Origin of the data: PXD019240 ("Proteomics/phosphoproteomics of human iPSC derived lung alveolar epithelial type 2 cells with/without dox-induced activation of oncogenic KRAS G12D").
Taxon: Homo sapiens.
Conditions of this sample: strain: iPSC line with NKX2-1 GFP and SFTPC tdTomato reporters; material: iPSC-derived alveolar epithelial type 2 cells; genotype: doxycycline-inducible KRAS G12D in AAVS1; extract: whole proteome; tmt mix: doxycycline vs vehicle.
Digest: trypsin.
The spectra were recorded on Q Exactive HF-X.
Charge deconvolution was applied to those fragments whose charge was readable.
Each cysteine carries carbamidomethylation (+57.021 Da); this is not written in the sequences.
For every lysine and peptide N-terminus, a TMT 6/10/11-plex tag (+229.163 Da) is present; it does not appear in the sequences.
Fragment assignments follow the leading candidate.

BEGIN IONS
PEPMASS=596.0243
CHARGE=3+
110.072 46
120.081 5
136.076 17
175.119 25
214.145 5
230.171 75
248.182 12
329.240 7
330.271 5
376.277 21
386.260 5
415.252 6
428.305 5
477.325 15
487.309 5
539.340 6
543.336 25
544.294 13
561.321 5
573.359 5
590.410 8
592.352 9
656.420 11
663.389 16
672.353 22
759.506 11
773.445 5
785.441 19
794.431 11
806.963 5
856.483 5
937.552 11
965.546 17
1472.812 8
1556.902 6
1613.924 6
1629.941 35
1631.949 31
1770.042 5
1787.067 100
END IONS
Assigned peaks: 230.171 [intact tag], 175.119 [y1], 672.353 [b4], 785.441 [b5], 544.294 [b3], 759.506 [y4], 415.252 [b2]
Top hit: GQEQLLENIKR, highly likely, 90%
Molecular formula: C72[13C]8H138N20[15N]2O23
Theoretical neutral mass: 1785.0514 Da
Precursor mass error: -0.2 ppm
Matched intensity: 26%
Protein: Heat shock factor protein 1 (HSF1, Q00613)
Neutral mass: 1785.051 Da
Stretches of unproven order: G1-Q2, L6-E7, N8-K10